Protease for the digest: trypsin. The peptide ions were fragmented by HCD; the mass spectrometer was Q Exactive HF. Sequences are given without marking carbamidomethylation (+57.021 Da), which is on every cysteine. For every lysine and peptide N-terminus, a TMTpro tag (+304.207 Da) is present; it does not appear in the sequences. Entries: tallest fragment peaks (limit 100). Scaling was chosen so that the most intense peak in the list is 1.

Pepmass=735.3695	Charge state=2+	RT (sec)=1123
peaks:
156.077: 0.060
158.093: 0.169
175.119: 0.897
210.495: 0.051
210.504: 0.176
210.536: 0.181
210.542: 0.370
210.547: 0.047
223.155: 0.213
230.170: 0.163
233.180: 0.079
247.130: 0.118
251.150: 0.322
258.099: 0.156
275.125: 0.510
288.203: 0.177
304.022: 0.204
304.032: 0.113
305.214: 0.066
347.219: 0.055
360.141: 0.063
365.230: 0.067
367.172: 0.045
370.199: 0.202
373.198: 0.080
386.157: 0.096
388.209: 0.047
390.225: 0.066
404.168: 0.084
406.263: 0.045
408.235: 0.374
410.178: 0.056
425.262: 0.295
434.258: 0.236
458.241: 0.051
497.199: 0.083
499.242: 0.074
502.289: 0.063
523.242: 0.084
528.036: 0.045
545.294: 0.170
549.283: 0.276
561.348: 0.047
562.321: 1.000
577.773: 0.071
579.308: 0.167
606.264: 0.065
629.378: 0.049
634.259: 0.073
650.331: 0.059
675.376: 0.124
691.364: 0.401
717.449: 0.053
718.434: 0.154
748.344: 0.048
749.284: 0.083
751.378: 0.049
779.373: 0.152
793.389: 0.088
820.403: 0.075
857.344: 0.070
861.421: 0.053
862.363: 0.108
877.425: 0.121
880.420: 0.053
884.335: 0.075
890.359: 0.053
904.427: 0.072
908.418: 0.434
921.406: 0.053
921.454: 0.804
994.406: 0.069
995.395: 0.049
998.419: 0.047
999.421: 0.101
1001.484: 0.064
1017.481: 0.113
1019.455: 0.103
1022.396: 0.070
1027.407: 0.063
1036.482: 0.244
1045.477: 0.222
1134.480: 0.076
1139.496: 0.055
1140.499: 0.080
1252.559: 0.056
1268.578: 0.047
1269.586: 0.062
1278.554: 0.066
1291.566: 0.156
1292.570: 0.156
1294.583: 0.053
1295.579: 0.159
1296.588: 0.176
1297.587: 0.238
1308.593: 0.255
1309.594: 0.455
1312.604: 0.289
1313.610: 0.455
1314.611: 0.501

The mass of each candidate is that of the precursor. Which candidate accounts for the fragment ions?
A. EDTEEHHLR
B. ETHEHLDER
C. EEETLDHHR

A, that is, EDTEEHHLR.

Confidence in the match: very high, 99%
Fragment ions: [(158.093, "y1-NH3"), (175.119, "y1"), (288.203, "y2"), (305.214, "cleaved tag"), (360.141, "int(TEE)"), (386.157, "int(EHH-H2O)"), (388.209, "int(HHL)"), (404.168, "int(EHH)"), (406.263, "a1"), (408.235, "y3-NH3"), (425.262, "y3"), (434.258, "b1"), (497.199, "int(TEEH)"), (523.242, "b6++"), (545.294, "y4-NH3"), (549.283, "b2"), (562.321, "y4"), (650.331, "b3"), (691.364, "y5"), (751.378, "a4"), (779.373, "b4"), (820.403, "y6"), (880.420, "a5"), (904.427, "y7-NH3"), (908.418, "b5"), (921.454, "y7"), (1017.481, "a6"), (1019.455, "y8-NH3"), (1036.482, "y8"), (1045.477, "b6")]